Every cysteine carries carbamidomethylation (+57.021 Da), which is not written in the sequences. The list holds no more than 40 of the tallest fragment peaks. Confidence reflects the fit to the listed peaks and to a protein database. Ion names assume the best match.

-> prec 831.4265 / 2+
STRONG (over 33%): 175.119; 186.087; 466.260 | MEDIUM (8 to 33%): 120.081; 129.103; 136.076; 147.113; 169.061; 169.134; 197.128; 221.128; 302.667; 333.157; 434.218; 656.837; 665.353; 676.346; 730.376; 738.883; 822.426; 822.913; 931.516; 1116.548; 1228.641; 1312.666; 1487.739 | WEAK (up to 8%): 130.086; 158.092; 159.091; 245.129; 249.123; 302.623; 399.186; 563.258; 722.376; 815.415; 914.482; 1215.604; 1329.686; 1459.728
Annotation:
120.081,imm F
158.092,a2
169.061,b2-NH3
169.134,internal-PV-CO
175.119,y1
186.087,b2
197.128,internal-PV
245.129,internal-FP
333.157,b3
399.186,internal-PVSD
434.218,y3
466.260,y7++
563.258,y4
656.837,y11-NH3++
665.353,y11++
676.346,y5
730.376,y12-NH3++
738.883,y12++
815.415,y6-NH3
822.426,precursor-H2O++
822.913,precursor-NH3++
914.482,y7-NH3
931.516,y7
1116.548,y9-NH3
1215.604,y10-NH3
1228.641,b11
1312.666,y11-NH3
1329.686,y11
1459.728,y12-NH3
1487.739,b13
Plausible peptides:
1. GQFPVSDVRLEMQR - 99%
Mods: none
Molecular formula: C71H116N22O22S
Monoisotopic mass: 1660.8355 Da
Mass error: +1.8 ppm
Intensity explained: 83%
Observed mass: 1660.838 Da

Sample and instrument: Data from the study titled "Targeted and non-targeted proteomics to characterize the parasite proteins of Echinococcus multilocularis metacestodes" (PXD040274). The origin of the sample is Echinococcus multilocularis. Conditions of this sample: material: metacestode vesicle tissue; method: nanoLC C18, Q Exactive, data-dependent label-free. Protease for the digest: trypsin. Method used for fragmentation: HCD.